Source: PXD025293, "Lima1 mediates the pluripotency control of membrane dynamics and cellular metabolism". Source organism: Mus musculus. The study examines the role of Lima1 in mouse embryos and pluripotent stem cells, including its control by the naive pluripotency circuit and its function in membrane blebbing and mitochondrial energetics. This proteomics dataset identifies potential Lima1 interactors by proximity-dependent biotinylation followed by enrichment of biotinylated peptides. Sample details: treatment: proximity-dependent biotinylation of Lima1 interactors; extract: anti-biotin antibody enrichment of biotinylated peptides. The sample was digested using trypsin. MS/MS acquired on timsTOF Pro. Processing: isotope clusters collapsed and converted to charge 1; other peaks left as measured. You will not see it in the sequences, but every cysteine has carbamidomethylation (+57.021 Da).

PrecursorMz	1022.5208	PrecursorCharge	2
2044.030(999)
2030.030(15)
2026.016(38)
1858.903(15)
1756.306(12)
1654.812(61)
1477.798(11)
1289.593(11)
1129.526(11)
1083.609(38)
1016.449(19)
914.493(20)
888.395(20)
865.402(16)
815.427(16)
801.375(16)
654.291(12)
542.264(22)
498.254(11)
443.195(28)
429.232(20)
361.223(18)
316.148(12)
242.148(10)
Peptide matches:
- ALGFPESLVIQAYFACEK at M+1 (prob. 90%)
Modified residues: only the fixed ones | Theoretical neutral mass: 2042.0183 Da | Observed mass: 2043.027 Da (M+1 peak)
Peak identities: {"242.15": "b3", "654.29": "y5", "815.43": "b8", "888.40": "y7", "914.49": "b9", "1016.45": "y8", "1129.53": "y9", "1654.81": "y14", "1858.90": "y16"}